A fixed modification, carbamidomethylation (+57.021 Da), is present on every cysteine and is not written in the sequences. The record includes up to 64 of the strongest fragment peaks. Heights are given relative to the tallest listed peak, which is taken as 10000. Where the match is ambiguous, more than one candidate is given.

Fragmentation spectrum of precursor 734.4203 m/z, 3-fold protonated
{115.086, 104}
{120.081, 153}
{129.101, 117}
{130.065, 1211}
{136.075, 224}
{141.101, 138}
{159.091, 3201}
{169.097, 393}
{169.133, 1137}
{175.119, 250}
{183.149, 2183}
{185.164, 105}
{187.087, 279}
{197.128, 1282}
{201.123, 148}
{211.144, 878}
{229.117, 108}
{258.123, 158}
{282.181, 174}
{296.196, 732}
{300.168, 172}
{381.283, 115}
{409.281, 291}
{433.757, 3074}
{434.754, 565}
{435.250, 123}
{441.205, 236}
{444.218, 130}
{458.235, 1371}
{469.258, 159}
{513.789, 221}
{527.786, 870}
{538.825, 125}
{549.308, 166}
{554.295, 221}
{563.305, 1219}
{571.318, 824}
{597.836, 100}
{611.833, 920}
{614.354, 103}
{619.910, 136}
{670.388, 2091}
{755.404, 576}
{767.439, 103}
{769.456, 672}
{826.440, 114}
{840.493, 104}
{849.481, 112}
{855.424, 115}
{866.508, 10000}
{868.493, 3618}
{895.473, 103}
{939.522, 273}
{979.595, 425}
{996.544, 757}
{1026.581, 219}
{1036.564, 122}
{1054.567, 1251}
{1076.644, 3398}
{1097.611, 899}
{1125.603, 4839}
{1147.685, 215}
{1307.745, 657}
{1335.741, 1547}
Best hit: TGERPTLLWAPIPVVLPGER
Confidence: high
Molecular formula: C102H165N27O27 | Error: +1.0 ppm | Explained intensity: 90% | Order not fixed by the main ion series: T1-R4, P5-L7, P17-E19
Ions assigned: y1 +R (175.119) | y4 +PGE (458.235) | y5 +L (571.318) | y6 +V (670.388) | y7 +V (769.456) | y8 +P (866.508) | y8^2+ (433.757) | y9 +I (979.595) | y10 +P (1076.644) | y10^2+ (538.825) | y11 +A (1147.685) | b4 (444.218) | b7 +PTL (755.404) | b8 +L (868.493) | b9 +W (1054.567) | b9^2+ (527.786) | b10 +A (1125.603) | b10^2+ (563.305) | b11^2+ +P (611.833) | b12 +I (1335.741) | y4-NH3 (441.205) | y5-NH3 (554.295) | y8-NH3 (849.481) | b9-H2O (1036.564) | a8 (840.493) | a10 (1097.611) | a12 (1307.745) | AP-CO internal (141.101) | AP internal (169.097) | PV-CO internal (169.133) | PI-CO internal (183.149) | PV internal (197.128) | PI internal (211.144) | WA internal (258.123) | API internal (282.181) | PVV internal (296.196) | LW internal (300.168) | IPVV internal (409.281) | immonium W (159.091)

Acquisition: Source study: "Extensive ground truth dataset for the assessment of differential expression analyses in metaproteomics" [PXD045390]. Enzyme used for proteolysis: trypsin. The fragmentation method was HCD, and the measurements were made on Orbitrap Exploris 480.